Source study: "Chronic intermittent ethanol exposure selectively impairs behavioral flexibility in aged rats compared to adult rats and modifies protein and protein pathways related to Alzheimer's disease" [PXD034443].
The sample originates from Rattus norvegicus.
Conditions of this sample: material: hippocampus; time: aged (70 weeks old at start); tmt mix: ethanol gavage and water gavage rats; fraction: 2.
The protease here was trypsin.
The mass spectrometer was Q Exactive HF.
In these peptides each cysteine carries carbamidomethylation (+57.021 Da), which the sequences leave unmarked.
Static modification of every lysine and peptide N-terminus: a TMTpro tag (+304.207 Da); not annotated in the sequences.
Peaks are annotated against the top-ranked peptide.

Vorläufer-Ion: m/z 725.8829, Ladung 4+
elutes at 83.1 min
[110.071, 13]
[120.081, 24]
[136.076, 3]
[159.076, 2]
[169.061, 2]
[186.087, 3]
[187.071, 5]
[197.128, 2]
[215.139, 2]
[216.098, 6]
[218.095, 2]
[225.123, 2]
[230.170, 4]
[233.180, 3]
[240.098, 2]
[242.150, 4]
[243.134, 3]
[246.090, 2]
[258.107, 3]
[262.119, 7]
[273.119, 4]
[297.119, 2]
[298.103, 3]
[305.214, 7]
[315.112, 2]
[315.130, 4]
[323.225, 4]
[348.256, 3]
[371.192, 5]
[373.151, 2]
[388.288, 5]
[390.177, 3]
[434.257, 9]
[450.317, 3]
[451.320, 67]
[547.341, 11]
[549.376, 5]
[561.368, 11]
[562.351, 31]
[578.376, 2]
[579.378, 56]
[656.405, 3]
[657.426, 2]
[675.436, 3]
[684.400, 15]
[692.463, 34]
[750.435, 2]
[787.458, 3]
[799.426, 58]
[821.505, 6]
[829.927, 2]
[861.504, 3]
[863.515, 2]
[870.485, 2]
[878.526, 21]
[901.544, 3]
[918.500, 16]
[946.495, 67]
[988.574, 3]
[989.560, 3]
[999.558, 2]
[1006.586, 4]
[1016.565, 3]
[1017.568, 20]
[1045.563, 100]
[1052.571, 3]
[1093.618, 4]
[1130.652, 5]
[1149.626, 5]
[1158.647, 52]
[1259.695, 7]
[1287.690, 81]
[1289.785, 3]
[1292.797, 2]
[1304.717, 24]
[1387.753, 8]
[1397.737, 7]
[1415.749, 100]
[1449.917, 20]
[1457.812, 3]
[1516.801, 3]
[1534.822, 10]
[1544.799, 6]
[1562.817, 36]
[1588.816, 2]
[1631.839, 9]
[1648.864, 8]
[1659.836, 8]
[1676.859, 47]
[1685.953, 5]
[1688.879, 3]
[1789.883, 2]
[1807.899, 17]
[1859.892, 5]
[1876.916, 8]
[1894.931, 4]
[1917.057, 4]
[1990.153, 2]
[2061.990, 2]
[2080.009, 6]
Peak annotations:
ion	m/z
y1 +K	451.32
y2 +Q	579.38
y3 +L	692.46
y4 +E	821.51
y5 +G	878.53
y6 +Q	1006.59
y7 +S	1093.62
b1 +E	434.26
b2 +I	547.34
b3 +H	684.40
b4 +D	799.43
b5 +F	946.50
b6 +V	1045.56
b7 +L	1158.65
b8 +E	1287.69
b9 +Q	1415.75
b10 +F	1562.82
b11 +N	1676.86
b12 +M	1807.90
b13 +S	1894.93
b15 +QG	2080.01
y2-H2O	561.37
y2-NH3	562.35
y3-NH3	675.44
y5-NH3	861.50
y6-H2O	988.57
y6-NH3	989.56
b9-H2O	1397.74
b10-H2O	1544.80
b11-NH3	1659.84
b11-H2O^2	829.93
b12-H2O	1789.88
b13-H2O	1876.92
b15-H2O	2061.99
a3	656.41
a5	918.50
a6	1017.57
a7	1130.65
a8	1259.70
a9	1387.75
a10	1534.82
a11	1648.86
internal GE-CO	159.08
internal GE-H2O	169.06
internal QG	186.09
internal GE	187.07
internal LE-CO	215.14
internal SQ	216.10
internal NM-CO	218.10
internal LE-H2O	225.12
internal EQ-H2O	240.10
internal LQ	242.15
internal LE	243.13
internal NM	246.09
internal EQ	258.11
internal FN	262.12
internal SQG	273.12
internal QGE-H2O	297.12
internal QGE	315.13
internal LEQ	371.19
internal QFN	390.18
immonium H	110.07
immonium F	120.08
whole tag	305.21
Ranking: {"EIHDFVLEQFNMSQGELQK": "99%"}
PTMs: only the fixed ones
Calculated monoisotopic mass: 2899.5035 Da
Mass error: -0.4 ppm
Matched intensity: 88%
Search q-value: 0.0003
From protein: Phosphatidylinositol 4-kinase alpha (Pi4ka, O08662)
Protein positions: 392-410
Measured neutral mass: 2899.502 Da